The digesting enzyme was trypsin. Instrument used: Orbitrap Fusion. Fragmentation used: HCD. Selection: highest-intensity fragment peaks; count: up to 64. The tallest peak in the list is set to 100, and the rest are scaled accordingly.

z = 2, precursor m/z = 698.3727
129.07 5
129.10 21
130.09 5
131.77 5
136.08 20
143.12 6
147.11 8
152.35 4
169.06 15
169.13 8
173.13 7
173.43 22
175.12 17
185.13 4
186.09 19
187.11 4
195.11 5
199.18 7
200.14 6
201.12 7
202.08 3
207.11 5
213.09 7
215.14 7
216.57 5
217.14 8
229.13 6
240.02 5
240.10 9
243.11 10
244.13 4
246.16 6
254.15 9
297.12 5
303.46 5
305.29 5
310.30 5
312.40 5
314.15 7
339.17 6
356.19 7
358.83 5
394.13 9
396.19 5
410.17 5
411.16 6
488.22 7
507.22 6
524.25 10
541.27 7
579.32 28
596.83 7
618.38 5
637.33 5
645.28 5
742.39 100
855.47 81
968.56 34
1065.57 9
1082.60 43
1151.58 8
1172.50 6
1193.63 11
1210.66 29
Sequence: GQQNLIYSFVAR
Certainty: near certain, 99%
Chemical formula: C63H98N18O18; Calculated mass: 1394.7306 Da; Share of listed intensity explained: 64%; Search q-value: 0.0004; Residues whose order the peaks leave open: G1-Q2, S8-V10
Fragment assignments:
| m/z | ion |
|---|---|
| 175.12 | y1 |
| 246.16 | y2 |
| 579.32 | y5 |
| 742.39 | y6 |
| 855.47 | y7 |
| 968.56 | y8 |
| 1082.60 | y9 |
| 1210.66 | y10 |
| 186.09 | b2 |
| 314.15 | b3 |
| 541.27 | b5 |
| 229.13 | y2-NH3 |
| 1065.57 | y9-NH3 |
| 1193.63 | y10-NH3 |
| 596.83 | y10-H2O++ |
| 169.06 | b2-NH3 |
| 297.12 | b3-NH3 |
| 411.16 | b4-NH3 |
| 524.25 | b5-NH3 |
| 637.33 | b6-NH3 |
| 243.11 | int QN |
| 356.19 | int QNL |
| 136.08 | imm. Y |